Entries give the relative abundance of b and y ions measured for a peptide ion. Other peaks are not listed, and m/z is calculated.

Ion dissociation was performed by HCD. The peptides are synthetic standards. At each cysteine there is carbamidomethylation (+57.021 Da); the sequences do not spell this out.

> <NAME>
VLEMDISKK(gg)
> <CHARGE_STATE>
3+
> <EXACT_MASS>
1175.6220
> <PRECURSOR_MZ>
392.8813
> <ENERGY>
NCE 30
#m/z	intensidade	atribuição
213.160	47	b2
261.156	48	y1
342.202	12	b3
389.251	39	y2
418.221	3	y6++
476.283	100	y3
588.270	4	b5
589.367	38	y4
704.394	66	y5
835.434	38	y6
964.477	9	y7

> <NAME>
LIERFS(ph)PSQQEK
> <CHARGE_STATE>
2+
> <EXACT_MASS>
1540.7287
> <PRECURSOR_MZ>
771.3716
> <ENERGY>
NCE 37
#m/z	intensidade	atribuição
147.113	100	y1
227.175	44	b2
276.155	46	y2
404.214	22	y3
512.319	67	b4
619.305	16	y5
659.388	28	b5
716.357	66	y6

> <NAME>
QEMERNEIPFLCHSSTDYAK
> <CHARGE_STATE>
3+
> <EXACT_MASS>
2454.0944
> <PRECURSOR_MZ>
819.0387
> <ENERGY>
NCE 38
#m/z	intensidade	atribuição
147.113	48	y1
218.150	33	y2
258.108	9	b2
381.213	24	y3
454.709	4	y8++
459.193	14	b7++
496.240	5	y4
534.724	3	y9++
564.261	9	b9++
591.266	2	y10++
674.293	4	b5
684.320	17	y6
713.327	3	y12++
771.352	40	y7
788.336	4	b6
891.412	3	y15++
908.411	21	y8
917.378	100	b7
1030.462	56	b8
1037.952	3	b17++
1068.442	18	y9
1181.526	4	y10
1274.583	12	b10
1387.667	8	b11
1425.647	9	y12

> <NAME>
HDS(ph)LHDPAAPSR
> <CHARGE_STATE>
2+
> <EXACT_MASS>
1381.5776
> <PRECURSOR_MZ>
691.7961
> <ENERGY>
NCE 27
#m/z	intensidade	atribuição
175.119	6	y1
253.093	27	b2
359.204	20	y3
420.091	5	b3
430.241	6	y4
565.753	7	y10++
598.331	100	y6
623.267	6	y11++
670.234	5	b5
713.358	17	y7
785.261	48	b6
850.417	15	y8
963.501	12	y9
1024.388	13	b9
1130.499	8	y10

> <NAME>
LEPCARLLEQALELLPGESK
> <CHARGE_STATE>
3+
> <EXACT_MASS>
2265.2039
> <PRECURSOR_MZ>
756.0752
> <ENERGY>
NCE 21
#m/z	intensidade	atribuição
234.145	10	y2
243.134	73	b2
420.723	2	b7++
477.266	2	b8++
493.282	5	y9++
517.262	100	y5
541.787	2	b9++
592.830	5	y11++
605.816	12	b10++
630.346	46	y6
641.335	76	b11++
697.877	49	b12++
743.430	37	y7
762.398	68	b13++
818.940	46	b14++
840.440	2	b7
872.472	44	y8
875.482	24	b15++
953.524	5	b8
985.556	17	y9
1012.546	98	y18++
1056.594	5	y10
1082.566	2	b9
1281.662	5	b11

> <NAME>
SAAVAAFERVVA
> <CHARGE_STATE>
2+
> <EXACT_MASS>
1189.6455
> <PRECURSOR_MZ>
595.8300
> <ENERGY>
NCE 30
#m/z	intensidade	atribuição
159.076	10	b2
189.123	9	y2
230.114	21	b3
329.182	22	b4
400.219	14	b5
444.293	6	y4
452.238	16	b9++
573.336	14	y5
720.404	38	y6
791.441	59	y7
862.478	100	y8
903.468	6	b9
961.547	16	y9
1002.537	20	b10
1032.584	7	y10